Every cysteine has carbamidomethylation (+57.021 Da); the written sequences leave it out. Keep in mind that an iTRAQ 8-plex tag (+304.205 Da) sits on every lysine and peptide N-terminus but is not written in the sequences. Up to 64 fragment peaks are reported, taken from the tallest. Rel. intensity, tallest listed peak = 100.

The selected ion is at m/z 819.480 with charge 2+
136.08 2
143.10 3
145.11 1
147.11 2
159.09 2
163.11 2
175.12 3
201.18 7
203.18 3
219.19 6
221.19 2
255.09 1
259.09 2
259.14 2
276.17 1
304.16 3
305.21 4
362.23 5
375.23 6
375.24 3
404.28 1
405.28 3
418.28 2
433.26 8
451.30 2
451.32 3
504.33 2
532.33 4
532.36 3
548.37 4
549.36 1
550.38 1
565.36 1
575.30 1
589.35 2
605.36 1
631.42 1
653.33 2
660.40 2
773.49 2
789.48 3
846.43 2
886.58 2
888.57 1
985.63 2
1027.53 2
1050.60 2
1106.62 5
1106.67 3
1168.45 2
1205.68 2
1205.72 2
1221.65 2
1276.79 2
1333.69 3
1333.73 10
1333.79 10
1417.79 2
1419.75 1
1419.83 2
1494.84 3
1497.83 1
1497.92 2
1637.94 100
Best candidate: GAVGALLVYDISR
How sure: more likely than not, 70%
Could also be: GAVGALLVYDVTR, less likely, 20%
More than one sequence is compatible with the scan.
Observed mass: 1636.945 Da
Fragment annotation (best match): y_1 = 175.12, y_3 = 375.23, y_5 = 653.33, y_10 = 1106.62, y_11 = 1205.68, b_1 = 362.23, b_2 = 433.26, b_4 = 589.35, b_5 = 660.40, b_6 = 773.49, b_7 = 886.58, b_8 = 985.63, a_2 = 405.28, p = 1637.94, immonium Y = 136.08, cleaved tag = 305.21

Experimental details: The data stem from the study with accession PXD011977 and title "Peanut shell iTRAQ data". The sample under study is from Arachis hypogaea. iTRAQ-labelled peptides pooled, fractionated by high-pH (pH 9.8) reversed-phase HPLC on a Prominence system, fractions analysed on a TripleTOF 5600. Sample details: run type: fraction series; material: shell; extract: high-pH reversed-phase peptide fraction; itraq channels: mixed treatment conditions. The sample was digested using trypsin. The mass spectrometer was TripleTOF 5600.